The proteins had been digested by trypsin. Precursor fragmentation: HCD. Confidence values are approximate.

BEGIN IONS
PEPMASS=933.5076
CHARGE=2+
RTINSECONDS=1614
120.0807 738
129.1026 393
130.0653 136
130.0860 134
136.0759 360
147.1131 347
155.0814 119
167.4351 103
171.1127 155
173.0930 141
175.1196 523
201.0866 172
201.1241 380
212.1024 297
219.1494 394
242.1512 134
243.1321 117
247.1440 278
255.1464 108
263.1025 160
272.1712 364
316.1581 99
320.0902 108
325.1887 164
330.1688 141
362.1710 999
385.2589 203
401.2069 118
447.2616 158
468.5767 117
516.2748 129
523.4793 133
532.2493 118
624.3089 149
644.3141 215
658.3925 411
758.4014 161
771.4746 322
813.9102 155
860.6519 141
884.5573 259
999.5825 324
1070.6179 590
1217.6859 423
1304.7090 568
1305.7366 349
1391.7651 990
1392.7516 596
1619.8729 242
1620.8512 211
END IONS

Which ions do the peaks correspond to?
175.1196 y1+ | 272.1712 y2+ | 385.2589 y3+ | 658.3925 y6+ | 771.4746 y7+ | 884.5573 y8+ | 999.5825 y9+ | 1070.6179 y10+ | 1217.6859 y11+ | 1304.7090 y12+ | 1391.7651 y13+ | 1619.8729 y15+ | 247.1440 b2+ | 362.1710 b3+ | 255.1464 y2-NH3+ | 219.1494 a2+ | 201.1241 IS internal | 263.1025 FD internal | 120.0807 immonium F

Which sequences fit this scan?
- VFDISSFADLLSSVLPR, near certain, 99%

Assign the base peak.
m/z 362.1710 is assigned as b3+, that is, the first 3 residues (VFD), charge 1+.

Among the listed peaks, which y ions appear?
y1, y2, y3, y6, y7, y8, y9, y10, y11, y12, y13 and y15.